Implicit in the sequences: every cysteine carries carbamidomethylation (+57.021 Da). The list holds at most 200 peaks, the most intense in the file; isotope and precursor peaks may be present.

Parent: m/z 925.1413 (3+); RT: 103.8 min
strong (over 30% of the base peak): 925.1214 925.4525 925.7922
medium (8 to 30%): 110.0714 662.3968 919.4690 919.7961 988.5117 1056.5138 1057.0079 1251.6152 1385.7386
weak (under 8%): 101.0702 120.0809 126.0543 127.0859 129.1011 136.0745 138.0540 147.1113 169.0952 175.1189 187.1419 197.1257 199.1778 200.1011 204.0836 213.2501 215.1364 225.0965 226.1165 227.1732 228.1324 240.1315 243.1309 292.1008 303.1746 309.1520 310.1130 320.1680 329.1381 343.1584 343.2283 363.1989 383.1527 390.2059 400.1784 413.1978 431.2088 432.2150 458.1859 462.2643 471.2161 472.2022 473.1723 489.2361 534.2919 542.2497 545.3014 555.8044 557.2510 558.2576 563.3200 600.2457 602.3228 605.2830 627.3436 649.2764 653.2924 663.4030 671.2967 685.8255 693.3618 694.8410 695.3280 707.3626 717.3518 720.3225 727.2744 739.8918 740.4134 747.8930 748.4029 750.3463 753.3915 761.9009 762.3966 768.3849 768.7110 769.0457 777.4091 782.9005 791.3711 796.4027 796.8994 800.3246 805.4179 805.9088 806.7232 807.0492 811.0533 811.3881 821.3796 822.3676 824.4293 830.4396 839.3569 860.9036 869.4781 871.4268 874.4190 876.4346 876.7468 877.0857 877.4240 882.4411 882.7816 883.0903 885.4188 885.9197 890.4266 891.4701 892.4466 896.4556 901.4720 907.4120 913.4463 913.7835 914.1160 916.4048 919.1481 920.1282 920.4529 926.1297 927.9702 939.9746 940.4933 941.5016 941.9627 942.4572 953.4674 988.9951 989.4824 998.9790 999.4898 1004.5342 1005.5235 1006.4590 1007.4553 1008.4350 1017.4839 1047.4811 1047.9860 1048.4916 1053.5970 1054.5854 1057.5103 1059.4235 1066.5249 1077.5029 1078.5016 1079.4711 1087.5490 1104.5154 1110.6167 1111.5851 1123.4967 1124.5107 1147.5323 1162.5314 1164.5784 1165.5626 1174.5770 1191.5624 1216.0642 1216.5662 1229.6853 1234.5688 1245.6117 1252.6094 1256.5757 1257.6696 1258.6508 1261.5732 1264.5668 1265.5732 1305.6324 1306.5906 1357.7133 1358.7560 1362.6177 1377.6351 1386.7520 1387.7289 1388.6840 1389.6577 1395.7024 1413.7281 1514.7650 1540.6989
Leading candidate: ILEDRLEALGFQHSCINDYRPVK - confident
Molecular formula: C122H193N35O37S
Bonds covered: 17 of 22
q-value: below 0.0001
Source protein: ADP-ribosyl cyclase/cyclic ADP-ribose hydrolase 2 (Bst1, Q64277)
Residues: 238-260
Organism: Mus musculus
Precursor neutral mass: 2772.402 Da
Explained peaks: 101.0702 [immonium Q] | 110.0714 [immonium H] | 120.0809 [immonium F] | 129.1011 [y1-H2O] | 136.0745 [immonium Y] | 147.1113 [y1] | 197.1257 [int(PV)] | 199.1778 [a2] | 215.1364 [int(LE-CO)] | 225.0965 [int(HS)] | 227.1732 [b2] | 228.1324 [int(IN)] | 243.1309 [int(LE)] | 320.1680 [int(YR)] | 343.1584 [int(IND)] | 343.2283 [y3] | 555.8044 [b10^2+] | 627.3436 [b5] | 662.3968 [y5] | 663.4030 [y5 iso1] | 685.8255 [y11-H2O^2+] | 693.3618 [b12^2+] | 694.8410 [y11^2+] | 740.4134 [b6] | 750.3463 [y12-NH3^2+] | 753.3915 [b13-NH3^2+] | 761.9009 [b13^2+] | 762.3966 [b13^2+ iso1] | 777.4091 [y6] | 796.4027 [b14-H2O^2+] | 796.8994 [b14-H2O^2+ iso1] | 805.4179 [b14^2+] | 860.9036 [y14^2+] | 869.4781 [b7] | 876.4346 [b15-H2O^2+] | 885.4188 [b15^2+] | 885.9197 [b15^2+ iso1] | 891.4701 [y7] | 919.1481 [prec-H2O^3+] | 919.4690 [prec-NH3^3+] | 919.7961 [prec-NH3^3+ iso1] | 920.1282 [prec-NH3^3+ iso2] | 940.4933 [b8] | 941.5016 [b8 iso1] | 941.9627 [b16^2+] | 942.4572 [b16^2+ iso1] | 998.9790 [b17^2+] | 1004.5342 [y8] | 1017.4839 [y17^2+] | 1053.5970 [b9] | 1056.5138 [b18^2+] | 1057.0079 [b18^2+ iso1] | 1057.5103 [b18^2+ iso2] | 1110.6167 [b10] | 1147.5323 [y9-NH3] | 1164.5784 [y9] | 1229.6853 [a11] | 1234.5688 [y10-NH3] | 1251.6152 [y10] | 1252.6094 [y10 iso1] | 1257.6696 [b11] | 1305.6324 [b22-NH3^2+] | 1385.7386 [b12] | 1386.7520 [b12 iso1] | 1388.6840 [y11]
Another precursor seems to contribute: GDHYLCDVVWATEER/2 at m/z 925.41, with 175.1189 [y1] | 310.1130 [b3] | 605.2830 [y5] | 791.3711 [y6] | 1264.5668 [y10] | 1377.6351 [y11] | 1540.6989 [y12]

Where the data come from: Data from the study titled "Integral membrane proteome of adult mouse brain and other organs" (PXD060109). The analysed material came from Mus musculus. Label-free quantitative proteomics of integral membrane fractions from brain and other organs of adult wild-type mice, used to compare the abundance of calcium transport systems (PMCA, NCX, SERCA) across tissues. There is one run per tissue. Experimental condition: genotype: wild type; material: intestine; extract: integral membrane fraction (carbonate-extracted); time: adult. Proteolytic enzyme: trypsin.